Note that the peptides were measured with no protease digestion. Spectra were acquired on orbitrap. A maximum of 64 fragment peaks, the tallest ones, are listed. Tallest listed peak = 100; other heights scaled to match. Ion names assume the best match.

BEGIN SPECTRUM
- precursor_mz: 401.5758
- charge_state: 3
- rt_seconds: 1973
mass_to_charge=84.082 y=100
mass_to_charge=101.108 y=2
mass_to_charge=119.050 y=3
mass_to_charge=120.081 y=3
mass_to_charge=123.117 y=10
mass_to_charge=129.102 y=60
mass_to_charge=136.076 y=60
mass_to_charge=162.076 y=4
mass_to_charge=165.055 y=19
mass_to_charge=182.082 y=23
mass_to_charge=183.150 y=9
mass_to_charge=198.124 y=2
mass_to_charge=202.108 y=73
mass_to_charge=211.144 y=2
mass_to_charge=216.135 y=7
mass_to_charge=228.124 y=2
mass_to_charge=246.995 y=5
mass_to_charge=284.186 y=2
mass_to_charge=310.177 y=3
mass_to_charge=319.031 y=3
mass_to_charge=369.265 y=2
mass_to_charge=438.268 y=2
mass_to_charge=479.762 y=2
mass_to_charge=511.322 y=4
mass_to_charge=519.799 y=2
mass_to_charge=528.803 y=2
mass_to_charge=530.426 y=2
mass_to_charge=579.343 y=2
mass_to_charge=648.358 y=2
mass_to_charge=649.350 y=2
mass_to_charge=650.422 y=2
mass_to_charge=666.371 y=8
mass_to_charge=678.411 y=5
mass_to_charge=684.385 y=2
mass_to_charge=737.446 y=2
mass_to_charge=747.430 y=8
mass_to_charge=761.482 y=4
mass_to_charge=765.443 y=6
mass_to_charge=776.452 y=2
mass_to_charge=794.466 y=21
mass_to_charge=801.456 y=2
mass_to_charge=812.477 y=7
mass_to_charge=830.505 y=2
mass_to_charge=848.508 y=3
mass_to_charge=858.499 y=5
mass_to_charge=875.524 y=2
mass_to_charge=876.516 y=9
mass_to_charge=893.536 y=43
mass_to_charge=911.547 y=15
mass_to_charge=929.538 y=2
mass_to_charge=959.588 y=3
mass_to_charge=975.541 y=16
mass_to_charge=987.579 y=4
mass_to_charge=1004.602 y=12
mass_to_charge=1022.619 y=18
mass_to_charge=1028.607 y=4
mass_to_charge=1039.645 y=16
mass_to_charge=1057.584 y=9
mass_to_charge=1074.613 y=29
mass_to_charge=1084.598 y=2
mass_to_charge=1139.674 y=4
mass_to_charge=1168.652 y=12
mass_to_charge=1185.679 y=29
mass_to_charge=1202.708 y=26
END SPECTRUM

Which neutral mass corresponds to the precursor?
The neutral mass is 1201.706 Da, from (m/z − 1.00728) × 3.

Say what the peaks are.
K-NH3 immonium (84.08), a1 (101.11), F immonium (120.08), Y immonium (136.08), y1 (182.08), b2-NH3 (211.14), y2 (310.18), b7-H2O^2+ (438.27), y7-NH3^2+ (479.76), b8^2+ (511.32), y8-H2O^2+ (528.80), KRFF internal (579.34), b7-H2O (875.52), b7-NH3 (876.52), b7 (893.54), y7 (975.54), b8-NH3 (1004.60), y8-NH3 (1057.58), y8 (1074.61), parent (1202.71)

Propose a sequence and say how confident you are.
KVKRFFSKY
How sure: 99%
Not ruled out: nothing close

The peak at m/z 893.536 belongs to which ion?
m/z 893.536: b7, the first 7 residues (KVKRFFS), charge 1+.

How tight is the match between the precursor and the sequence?
Error in ppm: +7.0 (calculated m/z 401.5730).

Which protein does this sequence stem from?
Glutamine-dependent NAD(+) synthetase (NADSYN1, Q6IA69), residues 635 to 643.